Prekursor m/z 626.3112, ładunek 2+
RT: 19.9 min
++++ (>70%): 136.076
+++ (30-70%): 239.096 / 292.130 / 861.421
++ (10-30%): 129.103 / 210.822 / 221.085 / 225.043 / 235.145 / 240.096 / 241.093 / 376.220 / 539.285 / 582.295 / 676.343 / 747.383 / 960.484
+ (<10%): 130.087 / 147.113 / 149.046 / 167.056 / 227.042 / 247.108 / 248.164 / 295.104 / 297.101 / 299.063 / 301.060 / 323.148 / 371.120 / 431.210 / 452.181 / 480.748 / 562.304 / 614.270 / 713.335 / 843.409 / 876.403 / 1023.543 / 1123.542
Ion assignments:
mz,ion
147.113,y1 +K
248.164,y2 +T
376.220,y4 +GA
539.285,y5 +Y
676.343,y6 +H
747.383,y7 +A
861.421,y8 +N
431.210,y8++
960.484,y9 +V
480.748,y9++
1123.542,y10 +Y
292.130,b3 +GAY
713.335,b7
876.403,b8 +Y
129.103,y1-H2O
130.087,y1-NH3
843.409,y8-H2O
323.148,NAH internal
136.076,imm Y
ID: GAYVNAHYGATK
Confidence in the match: high, 99%
Modifications: none
Molecular formula: C56H82N16O17
Calculated monoisotopic mass: 1250.6044 Da
Matched intensity: 60%
Bonds covered: 9 of 11
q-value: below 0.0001
From protein: Hypothetical 3-oxoacyl-(Acyl-carrier-protein) reductase (BruAb2_0030, Q57A52)
Position in protein: 146-157
Species: Brucella abortus
Observed mass: 1250.608 Da
Order taken from the database: G1-A2, G9-A10

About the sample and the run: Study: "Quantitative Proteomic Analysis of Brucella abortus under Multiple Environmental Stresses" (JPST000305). Organism(s): Brucella abortus. Recorded for this sample: strain: 104-M; material: cells. Cleavage enzyme: trypsin. Instrument for these spectra: Q Exactive.